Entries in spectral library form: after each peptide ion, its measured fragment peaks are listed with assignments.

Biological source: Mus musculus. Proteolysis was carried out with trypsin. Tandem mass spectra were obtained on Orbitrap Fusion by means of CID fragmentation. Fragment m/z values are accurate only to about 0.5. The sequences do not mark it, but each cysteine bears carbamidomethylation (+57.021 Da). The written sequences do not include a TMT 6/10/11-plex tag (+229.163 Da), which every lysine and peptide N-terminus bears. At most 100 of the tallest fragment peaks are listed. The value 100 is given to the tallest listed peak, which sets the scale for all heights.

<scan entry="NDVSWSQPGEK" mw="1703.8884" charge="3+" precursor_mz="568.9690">
<productMz>187.18 191.26 216.20 228.05 228.74 244.30 248.99 255.25 256.12 284.25 288.19 308.40 330.32 335.27 345.36 371.09 375.27 376.46 378.39 384.23 385.27 388.52 392.40 394.45 401.60 402.37 407.15 407.88 410.14 416.34 429.56 436.87 437.78 450.49 452.47 456.44 459.69 468.46 472.25 474.35 475.13 489.47 495.49 505.43 506.70 514.74 515.38 516.07 524.06 531.02 536.47 548.36 551.11 551.99 558.35 560.11 561.25 562.49 572.10 587.52 606.70 618.50 627.46 630.39 636.70 641.55 644.66 645.40 658.49 659.48 660.37 665.38 717.59 722.38 737.48 739.28 770.59 771.68 779.38 787.62 789.34 801.37 811.99 813.65 823.65 830.58 831.57 832.56 848.47 874.63 902.64 908.68 918.54 962.86 963.59 1028.65 1045.80 1046.59 1047.48 1048.10</productMz>
<height>1.2 1.4 15.3 1.9 1.7 1.1 1.8 2.0 3.8 4.1 2.4 1.3 70.3 2.1 1.2 1.3 1.4 21.5 1.2 1.4 2.8 1.1 4.7 7.7 5.6 1.5 9.0 2.3 1.2 10.7 6.6 1.6 2.7 1.2 1.1 1.3 7.8 2.4 1.1 1.3 2.0 4.9 1.5 11.7 1.1 7.3 6.0 1.6 6.7 1.2 3.5 2.0 6.7 5.0 10.2 7.9 1.1 11.8 1.2 1.8 1.4 1.0 3.8 1.3 1.3 1.1 1.1 11.3 3.9 100.0 15.7 8.9 1.8 1.4 2.5 1.2 2.0 3.6 1.1 3.6 3.7 1.6 1.6 1.5 1.1 2.2 45.3 3.0 1.4 1.5 1.1 1.4 3.0 2.2 1.1 1.6 1.3 54.2 7.5 3.1</height>
<ann>"" "" "" "" "" "" "" "" "" "" "" "" "y4++" "" "" "" "" "y1" "" "" "" "" "" "y5++" "" "" "b5-H2O++" "" "" "b5++" "" "" "y6++" "" "" "" "" "" "" "" "" "" "" "y2" "" "" "" "" "b7++" "" "" "" "" "" "b3" "" "" "y3" "" "" "" "" "b4-H2O" "" "" "" "" "b4" "" "y4" "y4 iso1" "b10++" "" "" "" "" "" "" "" "y5" "" "" "" "" "" "" "b5" "b5 iso1" "" "" "" "" "b6" "" "" "" "" "b7" "b7 iso1" ""</ann>
</scan>
Certainty: almost certain, 99%